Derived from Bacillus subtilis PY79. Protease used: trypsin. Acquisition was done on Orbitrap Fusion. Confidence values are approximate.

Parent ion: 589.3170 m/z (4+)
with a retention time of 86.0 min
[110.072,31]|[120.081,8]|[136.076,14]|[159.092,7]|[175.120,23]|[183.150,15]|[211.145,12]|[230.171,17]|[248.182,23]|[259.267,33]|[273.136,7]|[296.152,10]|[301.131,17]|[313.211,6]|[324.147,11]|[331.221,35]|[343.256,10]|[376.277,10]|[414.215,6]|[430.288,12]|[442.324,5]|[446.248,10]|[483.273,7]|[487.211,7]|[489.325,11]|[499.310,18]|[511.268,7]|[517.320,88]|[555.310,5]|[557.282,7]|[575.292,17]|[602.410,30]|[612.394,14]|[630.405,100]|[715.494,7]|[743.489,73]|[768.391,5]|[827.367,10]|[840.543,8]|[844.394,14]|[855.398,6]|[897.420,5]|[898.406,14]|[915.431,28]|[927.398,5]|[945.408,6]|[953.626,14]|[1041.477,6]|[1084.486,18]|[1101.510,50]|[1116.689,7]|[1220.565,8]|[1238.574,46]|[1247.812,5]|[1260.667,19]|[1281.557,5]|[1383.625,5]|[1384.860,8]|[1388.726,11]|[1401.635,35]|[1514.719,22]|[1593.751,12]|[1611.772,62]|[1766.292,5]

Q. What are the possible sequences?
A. [+229.1629]-LSSLLPLYHWAGPDEDRR (prob. 0.99)

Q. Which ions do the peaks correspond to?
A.
- 110.072: Imm-H
- 136.076: Imm-Y
- 159.092: Imm-W
- 175.120: y1
- 183.150: internal LP-CO
- 211.145: internal LP
- 230.171: intact tag
- 273.136: internal YH-CO
- 296.152: internal HW-CO
- 301.131: internal YH
- 313.211: y2-H2O
- 324.147: internal HW
- 331.221: y2
- 343.256: b1
- 414.215: internal LYH
- 430.288: b2
- 446.248: y3
- 487.211: internal YHW
- 489.325: a3
- 499.310: b3-H2O
- 511.268: internal PLYH
- 517.320: b3
- 557.282: y4-H2O
- 575.292: y4
- 602.410: a4
- 612.394: b4-H2O
- 630.405: b4
- 715.494: a5
- 743.489: b5
- 768.391: internal PLYHWA
- 827.367: y7-NH3
- 840.543: b6
- 844.394: y7
- 897.420: y8-H2O
- 898.406: y8-NH3
- 915.431: y8
- 953.626: b7
- 1084.486: y9-NH3
- 1101.510: y9
- 1116.689: b8
- 1220.565: y10-H2O
- 1238.574: y10
- 1383.625: y11-H2O
- 1401.635: y11
- 1514.719: y12
- 1593.751: y13-H2O
- 1611.772: y13

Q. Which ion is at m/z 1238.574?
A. m/z 1238.574 is assigned as y10, that is, the last 10 residues (HWAGPDEDRR), charge 1+.

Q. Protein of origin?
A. Protein IolH (iolH, P42418), residues 67 to 84.

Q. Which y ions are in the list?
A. y1, y2, y3, y4, y7, y8, y9, y10, y11, y12 and y13.

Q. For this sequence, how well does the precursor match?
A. Calculation gives m/z 589.3168, hence an error of +0.3 ppm.